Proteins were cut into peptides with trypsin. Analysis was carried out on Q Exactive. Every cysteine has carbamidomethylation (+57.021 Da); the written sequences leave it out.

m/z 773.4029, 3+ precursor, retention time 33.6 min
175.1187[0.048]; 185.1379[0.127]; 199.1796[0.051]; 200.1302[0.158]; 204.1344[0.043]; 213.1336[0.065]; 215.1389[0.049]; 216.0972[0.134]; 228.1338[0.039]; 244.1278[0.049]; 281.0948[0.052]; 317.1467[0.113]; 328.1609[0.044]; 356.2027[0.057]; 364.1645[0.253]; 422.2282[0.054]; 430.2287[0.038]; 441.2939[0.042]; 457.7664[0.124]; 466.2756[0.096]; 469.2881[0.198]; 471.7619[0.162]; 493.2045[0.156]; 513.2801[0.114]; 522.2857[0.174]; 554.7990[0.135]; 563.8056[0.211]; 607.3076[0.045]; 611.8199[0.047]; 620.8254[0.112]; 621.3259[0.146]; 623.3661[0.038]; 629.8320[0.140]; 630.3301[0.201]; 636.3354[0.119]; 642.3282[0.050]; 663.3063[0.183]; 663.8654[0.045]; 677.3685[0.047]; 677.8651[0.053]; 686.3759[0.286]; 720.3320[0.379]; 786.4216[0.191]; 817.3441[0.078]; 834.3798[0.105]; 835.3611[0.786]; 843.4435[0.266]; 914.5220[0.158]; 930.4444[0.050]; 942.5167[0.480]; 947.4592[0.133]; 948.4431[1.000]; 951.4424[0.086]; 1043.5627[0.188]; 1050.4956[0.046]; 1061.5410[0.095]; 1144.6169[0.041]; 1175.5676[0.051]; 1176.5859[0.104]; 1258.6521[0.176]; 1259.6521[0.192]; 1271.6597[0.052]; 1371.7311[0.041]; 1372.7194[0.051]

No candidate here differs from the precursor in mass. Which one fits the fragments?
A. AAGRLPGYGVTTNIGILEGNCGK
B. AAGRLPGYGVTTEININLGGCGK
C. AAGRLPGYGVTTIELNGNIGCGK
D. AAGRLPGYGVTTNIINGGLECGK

Option D: AAGRLPGYGVTTNIINGGLECGK. b and y ion matches: 18 for A, 13 for B, 13 for C and 22 for D.

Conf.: 0.99
Annotation:
204.1344  y2
216.0972  internal-TN
228.1338  internal-NI
317.1467  internal-TTN
356.2027  b4
364.1645  y3
422.2282  b9(2+)
430.2287  internal-TTNI
441.2939  a5
469.2881  b5
471.7619  b10(2+)
493.2045  y4
513.2801  b11-H2O(2+)
522.2857  b11(2+)
563.8056  b12-H2O(2+)
620.8254  b13-H2O(2+)
621.3259  b13-NH3(2+)
623.3661  b7
629.8320  b13(2+)
630.3301  b13(2+) iso1
663.3063  y6
677.3685  b14-H2O(2+)
677.8651  b14-NH3(2+)
686.3759  b14(2+)
720.3320  y7
786.4216  b8
817.3441  y8-NH3
834.3798  y8
843.4435  b9
914.5220  a10
930.4444  y9-NH3
942.5167  b10
947.4592  y9
1043.5627  b11
1144.6169  b12
1258.6521  b13
1259.6521  b13 iso1
1371.7311  b14